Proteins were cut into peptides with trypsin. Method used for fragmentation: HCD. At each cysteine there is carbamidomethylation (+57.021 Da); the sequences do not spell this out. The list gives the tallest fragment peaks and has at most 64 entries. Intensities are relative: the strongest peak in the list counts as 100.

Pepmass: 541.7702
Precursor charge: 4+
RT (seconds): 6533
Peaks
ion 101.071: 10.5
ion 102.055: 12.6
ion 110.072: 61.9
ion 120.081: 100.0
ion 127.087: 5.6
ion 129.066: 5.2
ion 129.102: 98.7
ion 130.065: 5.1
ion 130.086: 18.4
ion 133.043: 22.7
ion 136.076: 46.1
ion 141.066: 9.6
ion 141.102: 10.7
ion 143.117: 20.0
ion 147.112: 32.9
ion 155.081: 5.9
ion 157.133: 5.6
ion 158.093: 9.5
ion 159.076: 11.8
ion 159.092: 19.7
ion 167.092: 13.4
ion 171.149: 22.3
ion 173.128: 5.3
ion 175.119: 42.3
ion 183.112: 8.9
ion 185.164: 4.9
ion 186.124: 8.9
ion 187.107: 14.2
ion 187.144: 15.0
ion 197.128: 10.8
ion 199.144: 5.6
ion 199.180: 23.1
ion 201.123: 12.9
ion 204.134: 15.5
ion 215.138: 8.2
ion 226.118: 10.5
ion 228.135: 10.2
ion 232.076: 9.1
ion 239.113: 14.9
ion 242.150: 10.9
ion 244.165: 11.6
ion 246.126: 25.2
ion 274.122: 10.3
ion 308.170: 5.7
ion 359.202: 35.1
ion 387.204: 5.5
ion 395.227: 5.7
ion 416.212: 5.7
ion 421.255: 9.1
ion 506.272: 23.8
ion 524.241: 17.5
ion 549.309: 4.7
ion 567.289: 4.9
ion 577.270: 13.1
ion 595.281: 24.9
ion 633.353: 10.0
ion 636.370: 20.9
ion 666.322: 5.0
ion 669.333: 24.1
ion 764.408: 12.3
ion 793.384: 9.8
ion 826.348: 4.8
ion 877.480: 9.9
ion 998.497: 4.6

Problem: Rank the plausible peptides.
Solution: HTLDGAACLLNSNKYFPSR
Reliability: high, 99%
Also possible: none close

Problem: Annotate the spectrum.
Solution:
110.072 → H immonium
120.081 → F immonium
133.043 → C(cam) immonium
136.076 → Y immonium
158.093 → y1-NH3+
175.119 → y1+
239.113 → b2+
359.202 → y3+
387.204 → CLL internal
506.272 → y4+
524.241 → b5+
567.289 → a6+
577.270 → b6-H2O+
595.281 → b6+
666.322 → b7+
669.333 → y5+
826.348 → b8+
998.497 → y8+

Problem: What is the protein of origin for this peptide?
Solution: MOB-like protein phocein (MOB4, Q9Y3A3), residues 127 to 145.

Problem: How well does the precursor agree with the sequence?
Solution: The calculated value is m/z 541.7706, and the resulting error is -0.7 ppm.

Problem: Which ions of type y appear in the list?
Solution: y1, y3, y4, y5 and y8.

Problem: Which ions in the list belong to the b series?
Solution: b2, b5, b6, b7 and b8.